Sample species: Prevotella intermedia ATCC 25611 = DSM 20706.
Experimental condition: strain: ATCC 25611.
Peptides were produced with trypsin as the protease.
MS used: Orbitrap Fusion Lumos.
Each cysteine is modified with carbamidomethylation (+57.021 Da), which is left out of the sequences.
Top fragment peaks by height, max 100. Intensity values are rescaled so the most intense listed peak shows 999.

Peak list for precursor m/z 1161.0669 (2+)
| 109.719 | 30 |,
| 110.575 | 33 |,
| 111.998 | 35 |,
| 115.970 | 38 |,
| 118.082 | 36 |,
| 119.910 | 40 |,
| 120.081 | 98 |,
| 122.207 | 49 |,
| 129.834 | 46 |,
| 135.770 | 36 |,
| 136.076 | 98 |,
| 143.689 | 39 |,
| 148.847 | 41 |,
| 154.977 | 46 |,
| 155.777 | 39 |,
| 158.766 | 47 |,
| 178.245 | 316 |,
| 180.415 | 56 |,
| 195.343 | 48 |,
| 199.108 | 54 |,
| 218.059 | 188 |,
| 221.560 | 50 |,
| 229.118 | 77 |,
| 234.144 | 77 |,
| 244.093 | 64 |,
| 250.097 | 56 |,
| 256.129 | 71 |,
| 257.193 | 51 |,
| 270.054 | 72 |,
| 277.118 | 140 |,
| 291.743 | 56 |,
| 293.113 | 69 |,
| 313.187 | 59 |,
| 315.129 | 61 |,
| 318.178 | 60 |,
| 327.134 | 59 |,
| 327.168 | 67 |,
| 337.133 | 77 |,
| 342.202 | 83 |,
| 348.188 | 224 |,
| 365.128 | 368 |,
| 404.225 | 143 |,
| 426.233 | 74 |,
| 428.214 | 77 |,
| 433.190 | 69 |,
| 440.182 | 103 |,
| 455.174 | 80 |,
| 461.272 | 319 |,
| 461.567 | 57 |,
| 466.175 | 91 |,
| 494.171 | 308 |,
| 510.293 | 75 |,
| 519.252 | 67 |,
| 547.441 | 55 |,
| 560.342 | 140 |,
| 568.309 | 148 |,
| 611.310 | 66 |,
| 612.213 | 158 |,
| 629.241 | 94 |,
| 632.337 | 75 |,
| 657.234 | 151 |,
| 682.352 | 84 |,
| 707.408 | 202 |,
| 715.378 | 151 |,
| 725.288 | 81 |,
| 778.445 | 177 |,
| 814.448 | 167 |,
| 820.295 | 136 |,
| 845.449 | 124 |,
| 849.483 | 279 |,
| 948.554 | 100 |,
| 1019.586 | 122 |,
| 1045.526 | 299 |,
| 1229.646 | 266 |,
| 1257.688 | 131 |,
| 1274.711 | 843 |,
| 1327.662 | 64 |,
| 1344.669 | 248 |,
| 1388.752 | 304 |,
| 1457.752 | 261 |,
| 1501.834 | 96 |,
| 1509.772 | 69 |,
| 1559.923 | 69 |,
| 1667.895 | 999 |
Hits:
- CGFEYYLNPSAAVAAFVLNSK [almost certain, 99%]
Precursor error: -0.2 ppm
Matched intensity: 49%
Backbone bonds with an ion: 16 of 20
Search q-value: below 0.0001
Measured neutral mass: 2320.119 Da
Order not fixed by the main ion series: C1-G2, P9-A11, S20-K21
Fragment ions: 120.081 F immonium | 136.076 Y immonium | 218.059 b2 | 234.144 y2 | 256.129 int. PSA | 277.118 int. FE | 293.113 int. EY | 313.187 int. AAVA | 327.134 int. YY | 327.168 int. PSAA | 337.133 a3 | 348.188 y3 | 365.128 b3 | 426.233 int. PSAAV | 440.182 int. FEY | 461.272 y4 | 466.175 a4 | 494.171 b4 | 510.293 y10++ | 560.342 y5 | 629.241 a5 | 657.234 b5 | 707.408 y6 | 778.445 y7 | 820.295 b6 | 849.483 y8 | 948.554 y9 | 1019.586 y10 | 1257.688 y13-NH3 | 1274.711 y13 | 1388.752 y14 | 1501.834 y15